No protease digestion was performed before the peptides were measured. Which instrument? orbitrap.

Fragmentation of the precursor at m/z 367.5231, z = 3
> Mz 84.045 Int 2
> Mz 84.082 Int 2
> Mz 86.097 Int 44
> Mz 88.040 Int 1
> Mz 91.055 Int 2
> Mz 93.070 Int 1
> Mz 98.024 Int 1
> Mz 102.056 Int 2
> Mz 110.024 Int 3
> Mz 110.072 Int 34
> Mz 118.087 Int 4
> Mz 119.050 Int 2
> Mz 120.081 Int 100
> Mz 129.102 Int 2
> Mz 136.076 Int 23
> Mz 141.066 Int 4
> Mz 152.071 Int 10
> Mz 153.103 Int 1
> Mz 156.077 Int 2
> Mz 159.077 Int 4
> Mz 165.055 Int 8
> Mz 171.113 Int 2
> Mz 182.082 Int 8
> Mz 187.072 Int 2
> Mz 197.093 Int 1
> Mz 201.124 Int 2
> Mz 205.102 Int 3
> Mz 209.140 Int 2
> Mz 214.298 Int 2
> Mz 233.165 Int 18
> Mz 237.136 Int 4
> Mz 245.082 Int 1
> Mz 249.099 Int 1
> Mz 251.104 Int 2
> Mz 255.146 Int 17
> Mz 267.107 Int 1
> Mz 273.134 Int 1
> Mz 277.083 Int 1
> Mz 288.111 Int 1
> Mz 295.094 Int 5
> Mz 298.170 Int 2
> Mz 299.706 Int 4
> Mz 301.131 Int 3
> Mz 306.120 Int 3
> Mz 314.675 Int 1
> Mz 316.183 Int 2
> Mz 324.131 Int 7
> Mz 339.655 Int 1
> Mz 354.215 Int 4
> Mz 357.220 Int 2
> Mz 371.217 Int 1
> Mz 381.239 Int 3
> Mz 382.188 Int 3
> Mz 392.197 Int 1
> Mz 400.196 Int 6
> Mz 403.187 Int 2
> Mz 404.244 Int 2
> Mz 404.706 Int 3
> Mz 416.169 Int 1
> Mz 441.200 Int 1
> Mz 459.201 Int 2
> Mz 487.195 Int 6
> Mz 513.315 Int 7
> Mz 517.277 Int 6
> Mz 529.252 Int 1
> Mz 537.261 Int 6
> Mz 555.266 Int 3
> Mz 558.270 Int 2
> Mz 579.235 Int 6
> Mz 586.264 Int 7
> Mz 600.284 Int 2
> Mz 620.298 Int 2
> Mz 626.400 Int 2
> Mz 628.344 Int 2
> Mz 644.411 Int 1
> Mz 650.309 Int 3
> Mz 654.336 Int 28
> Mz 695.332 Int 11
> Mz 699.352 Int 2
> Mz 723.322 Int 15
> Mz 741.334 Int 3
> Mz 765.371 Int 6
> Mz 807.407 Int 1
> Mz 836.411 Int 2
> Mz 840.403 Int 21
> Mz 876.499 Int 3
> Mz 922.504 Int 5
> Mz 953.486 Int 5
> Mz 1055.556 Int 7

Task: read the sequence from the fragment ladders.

With a charge of 3+, the precursor at m/z 367.5231 amounts to 1099.547 Da as a neutral molecule.

Take water plus a proton (19.018) as the start and read the y series from the C-terminus:
y1 118.087: +99.069 = V
y2 255.146: +137.059 = H
y3 354.215: +99.069 = V
y4 517.277: +163.062 = Y
y5 654.336: +137.059 = H
y ion 840.403: +186.067 = a gap, perhaps W, or A + D, or E + G
y ion 953.486: +113.083 = L/I
The whole peptide (MH+) lies 147.07 above the last y ion, matching F

These singly charged ions give only part of the sequence: FL[186.067]HYVHV. Each L may be isoleucine.

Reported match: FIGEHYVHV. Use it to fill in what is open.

The gap of 186.067 is GE, calculated 186.064.
Peptide mass: 1099.545 Da (calculated).

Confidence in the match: 0.99
Fragment matches:
mz,ion
84.045,immonium E-H2O
86.097,immonium L/I
102.056,immonium E
110.072,immonium H
118.087,y1
120.081,immonium F
136.076,immonium Y
159.077,internal-GE-CO
171.113,internal-IG
187.072,internal-GE
233.165,a2
237.136,y2-H2O
249.099,internal-EH-H2O
255.146,y2
267.107,internal-EH
273.134,internal-HY-CO
301.131,internal-HY
306.120,internal-GEH-H2O
324.131,internal-GEH
354.215,y3
392.197,y6^2
400.196,internal-HYV
487.195,internal-GEHY
517.277,y4
537.261,internal-HYVH
654.336,y5
765.371,y6-H2O
840.403,y7
953.486,y8